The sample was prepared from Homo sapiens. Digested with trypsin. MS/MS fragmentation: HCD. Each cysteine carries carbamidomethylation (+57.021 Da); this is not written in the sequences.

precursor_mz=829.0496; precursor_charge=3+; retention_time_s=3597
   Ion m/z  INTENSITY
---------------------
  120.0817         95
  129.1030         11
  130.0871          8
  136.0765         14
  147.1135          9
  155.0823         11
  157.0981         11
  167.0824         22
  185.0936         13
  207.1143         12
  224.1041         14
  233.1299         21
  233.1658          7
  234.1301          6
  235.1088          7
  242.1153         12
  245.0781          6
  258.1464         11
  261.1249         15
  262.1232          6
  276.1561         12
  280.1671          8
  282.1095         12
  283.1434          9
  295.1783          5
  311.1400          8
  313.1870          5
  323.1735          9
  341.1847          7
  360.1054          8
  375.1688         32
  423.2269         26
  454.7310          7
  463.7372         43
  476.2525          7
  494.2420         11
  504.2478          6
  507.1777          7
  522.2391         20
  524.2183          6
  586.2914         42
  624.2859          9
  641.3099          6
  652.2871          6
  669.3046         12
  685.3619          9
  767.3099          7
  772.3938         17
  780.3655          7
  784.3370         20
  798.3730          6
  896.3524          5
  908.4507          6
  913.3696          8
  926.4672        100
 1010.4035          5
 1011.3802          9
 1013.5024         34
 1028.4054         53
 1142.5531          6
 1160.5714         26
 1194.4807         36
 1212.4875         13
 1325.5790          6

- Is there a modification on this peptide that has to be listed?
  No, nothing to report.

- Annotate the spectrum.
  imm. F at 120.0817, y1-H2O at 129.1030, y1-NH3 at 130.0871, imm. Y at 136.0765, y1 at 147.1135, int. PG at 155.0823, int. PS-CO at 157.0981, int. PS-H2O at 167.0824, int. PS at 185.0936, int. FS-CO at 207.1143, int. SPG-H2O at 224.1041, a2 at 233.1299, int. FS at 235.1088, int. SPG at 242.1153, int. DE at 245.0781, y2-H2O at 258.1464, b2 at 261.1249, y2 at 276.1561, int. YF-CO at 283.1434, int. YF at 311.1400, int. PGSV at 341.1847, int. DED at 360.1054, b3 at 375.1688, y3 at 423.2269, y8-H2O 2+ at 454.7310, y8 2+ at 463.7372, a4 at 494.2420, int. PGSVY at 504.2478, int. FDED at 507.1777, b4 at 522.2391, int. NFFD at 524.2183, y4 at 586.2914, a5 at 641.3099, b5-NH3 at 652.2871, b5 at 669.3046, y5 at 685.3619, b6-NH3 at 767.3099, y6 at 772.3938, b6 at 784.3370, b7-NH3 at 896.3524, y8-H2O at 908.4507, b7 at 913.3696, y8 at 926.4672, b8-H2O at 1010.4035, b8-NH3 at 1011.3802, y9 at 1013.5024, b8 at 1028.4054, y10-H2O at 1142.5531, y10 at 1160.5714, b10-H2O at 1194.4807, b10 at 1212.4875, b11 at 1325.5790

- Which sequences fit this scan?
  1. PYNFFDEDPSIFSPGSVYFEK: firm, 99%

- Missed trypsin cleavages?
  Zero.

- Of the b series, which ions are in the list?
  b2, b3, b4, b5, b6, b7, b8, b10 and b11.

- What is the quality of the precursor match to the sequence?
  Referenced to the computed m/z of 829.0460, the error is +4.3 ppm.

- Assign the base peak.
  m/z 926.4672 is due to y8, that is, the last 8 residues (PGSVYFEK), charge 1+.